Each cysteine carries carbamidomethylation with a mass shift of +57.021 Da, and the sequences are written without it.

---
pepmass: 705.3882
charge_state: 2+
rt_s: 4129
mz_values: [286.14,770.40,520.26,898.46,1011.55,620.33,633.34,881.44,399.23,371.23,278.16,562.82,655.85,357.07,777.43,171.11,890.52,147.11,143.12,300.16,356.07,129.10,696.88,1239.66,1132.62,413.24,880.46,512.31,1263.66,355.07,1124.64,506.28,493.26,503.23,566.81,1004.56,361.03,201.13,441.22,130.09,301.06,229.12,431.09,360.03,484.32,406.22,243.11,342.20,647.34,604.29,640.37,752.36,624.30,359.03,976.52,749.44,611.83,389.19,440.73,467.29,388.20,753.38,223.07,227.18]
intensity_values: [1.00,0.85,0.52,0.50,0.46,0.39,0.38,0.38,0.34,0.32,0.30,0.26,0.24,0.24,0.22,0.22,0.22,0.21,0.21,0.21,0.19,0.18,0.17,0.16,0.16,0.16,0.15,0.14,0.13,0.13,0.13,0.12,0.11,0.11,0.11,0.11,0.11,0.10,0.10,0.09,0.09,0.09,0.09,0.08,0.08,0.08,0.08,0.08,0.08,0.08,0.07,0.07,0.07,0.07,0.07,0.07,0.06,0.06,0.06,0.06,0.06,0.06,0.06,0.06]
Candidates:
* VADLLQHINQMK (secure, 99%)
Mods: none; Precursor mass error: +8.6 ppm; Explained intensity: 86%; Cleavages seen: 11 of 11; Organism: Homo sapiens
Annotated peaks:
- y1-18, 129.10
- y1-17, 130.09
- a2, 143.12
- y1, 147.11
- b2, 171.11
- int DL-28, 201.13
- int LL, 227.18
- int DL, 229.12
- int NQ, 243.11
- y2, 278.16
- b3, 286.14
- int ADL, 300.16
- int DLL, 342.20
- a4, 371.23
- y3-18, 388.20
- y3-17, 389.19
- b4, 399.23
- y3, 406.22
- int ADLL, 413.24
- y7-17^2+, 441.22
- a5, 484.32
- int QHIN, 493.26
- y4-17, 503.23
- y8^2+, 506.28
- b5, 512.31
- y4, 520.26
- y9^2+, 562.82
- b10^2+, 566.81
- y10^2+, 620.33
- y5, 633.34
- b6, 640.37
- y11-17^2+, 647.34
- y11^2+, 655.85
- precursor-17^2+, 696.88
- a7, 749.44
- y6-17, 753.38
- y6, 770.40
- b7, 777.43
- y7-17, 881.44
- b8, 890.52
- y7, 898.46
- b9, 1004.56
- y8, 1011.55
- y9, 1124.64
- b10, 1132.62
- y10, 1239.66
- b11, 1263.66

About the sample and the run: organism=Homo sapiens. Proteins were subjected to digestion with trypsin. Fragmentation was done with HCD.